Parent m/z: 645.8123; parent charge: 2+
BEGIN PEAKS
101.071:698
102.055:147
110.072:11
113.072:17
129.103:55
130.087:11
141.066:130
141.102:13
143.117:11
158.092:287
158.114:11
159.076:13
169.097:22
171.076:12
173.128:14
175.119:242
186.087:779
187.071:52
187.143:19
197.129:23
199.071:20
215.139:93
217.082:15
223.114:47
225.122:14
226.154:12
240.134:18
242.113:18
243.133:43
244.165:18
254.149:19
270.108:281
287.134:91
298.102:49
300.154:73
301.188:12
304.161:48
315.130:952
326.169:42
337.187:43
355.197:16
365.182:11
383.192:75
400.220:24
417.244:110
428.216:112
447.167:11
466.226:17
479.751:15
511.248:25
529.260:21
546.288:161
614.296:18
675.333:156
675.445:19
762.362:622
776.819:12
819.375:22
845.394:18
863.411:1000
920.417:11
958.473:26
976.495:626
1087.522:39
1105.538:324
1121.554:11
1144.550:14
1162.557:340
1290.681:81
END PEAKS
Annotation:
175.119 y1
304.161 y2
417.244 y3
546.288 y4
675.333 y5
762.362 y6
863.411 y7
976.495 y8
1105.538 y9
1162.557 y10
186.087 b2
315.130 b3
428.216 b4
529.260 b5
400.220 y3-NH3
845.394 y7-H2O
1087.522 y9-H2O
1144.550 y10-H2O
511.248 b5-H2O
101.071 a1
158.092 a2
287.134 a3
159.076 int GE-CO
187.071 int GE
187.143 int LT-CO
197.129 int LT-H2O
199.071 int SE-H2O
215.139 int LT
217.082 int SE
225.122 int EL-H2O
243.133 int EL
300.154 int GEL
102.055 imm E
Top hit: [Carbamidomethyl]-AGELTSEELER
Reliability: fairly high, 85%
PTMs: carbamidomethylation on the N-terminus | Calculated mass: 1289.6099 Da | Precursor error: +0.1 ppm | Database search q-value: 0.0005 | Organism: Verticillium dahliae | Neutral mass: 1289.610 Da | Residues whose order the peaks leave open: none

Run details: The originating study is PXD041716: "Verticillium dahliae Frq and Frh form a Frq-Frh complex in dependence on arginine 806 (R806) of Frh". The sample is from Verticillium dahliae JR2. Conditions of this sample: strain: JR2; material: mycelium; medium: simulated xylem medium; time: 2 days; extract: GFP pull-down eluate. The protease used was trypsin. Acquisition was done on Q Exactive HF. Multiply charged fragments may be listed at their singly charged m/z, since the data were charge-deconvoluted.